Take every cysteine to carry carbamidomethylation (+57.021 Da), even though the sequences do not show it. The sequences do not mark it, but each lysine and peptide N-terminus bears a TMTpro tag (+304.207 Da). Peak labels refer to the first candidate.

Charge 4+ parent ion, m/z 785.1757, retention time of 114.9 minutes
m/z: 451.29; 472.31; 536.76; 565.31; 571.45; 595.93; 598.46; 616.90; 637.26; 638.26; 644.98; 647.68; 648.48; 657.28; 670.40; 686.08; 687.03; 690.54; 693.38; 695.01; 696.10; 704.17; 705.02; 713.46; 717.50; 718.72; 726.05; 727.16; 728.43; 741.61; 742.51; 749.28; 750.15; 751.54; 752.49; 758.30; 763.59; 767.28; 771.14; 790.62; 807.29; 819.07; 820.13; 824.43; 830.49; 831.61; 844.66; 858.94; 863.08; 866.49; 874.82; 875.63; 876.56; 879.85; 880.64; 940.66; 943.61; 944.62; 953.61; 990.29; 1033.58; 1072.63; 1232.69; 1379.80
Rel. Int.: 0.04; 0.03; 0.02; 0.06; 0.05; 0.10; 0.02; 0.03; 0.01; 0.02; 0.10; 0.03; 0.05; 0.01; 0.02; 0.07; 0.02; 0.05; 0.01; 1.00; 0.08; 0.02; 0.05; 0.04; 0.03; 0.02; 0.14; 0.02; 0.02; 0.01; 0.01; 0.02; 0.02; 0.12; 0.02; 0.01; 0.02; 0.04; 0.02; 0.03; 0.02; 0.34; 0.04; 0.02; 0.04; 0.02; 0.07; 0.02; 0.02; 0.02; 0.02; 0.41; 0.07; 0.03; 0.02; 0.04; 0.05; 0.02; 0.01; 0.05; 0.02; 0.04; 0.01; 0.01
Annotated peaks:
  451.29 y1
  565.31 y2
  595.93 y7++
  695.01 y9++
  717.50 b4
  726.05 b10++
  751.54 y3 or y10++
  790.62 b11++
  819.07 b12++
  830.49 b5
  831.61 b5 isotope
  844.66 y12++
  866.49 y4
  875.63 b13++
  879.85 y13++
  943.61 b6
  944.62 b6 isotope
  1072.63 b7
Peptide matches:
* GEILLLECFAEGLPTPQVDWNK (very strong, 99%)
Modifications: only the fixed ones | Formula: C131[13C]14H227N29[15N]4O41S | Mass error: -0.9 ppm | Matched intensity: 66% | Backbone bonds with an ion: 13 of 21 | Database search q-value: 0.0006 | Protein match: Neural cell adhesion molecule L1-like protein (CHL1, O00533) | Location: 255-276 | Species: Homo sapiens | Precursor neutral mass: 3136.674 Da | Residues the ladder does not order: G1-L4, C8-F9, P14-T15, P16-V18, D19-W20

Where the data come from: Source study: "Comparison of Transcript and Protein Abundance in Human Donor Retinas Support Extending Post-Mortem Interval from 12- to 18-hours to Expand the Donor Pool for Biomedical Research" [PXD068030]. The sample under study is from Homo sapiens. Conditions of this sample: material: retina (macular punch inferior to fovea); mixed in multiplex: post-mortem interval 12 h and 18 h, 7 donors; fraction: high pH fraction 31% acetonitrile. Protease: trypsin. Precursors were fragmented using CID; instrument: Orbitrap Eclipse. Fragments were measured at unit resolution, so match them within 0.5 m/z.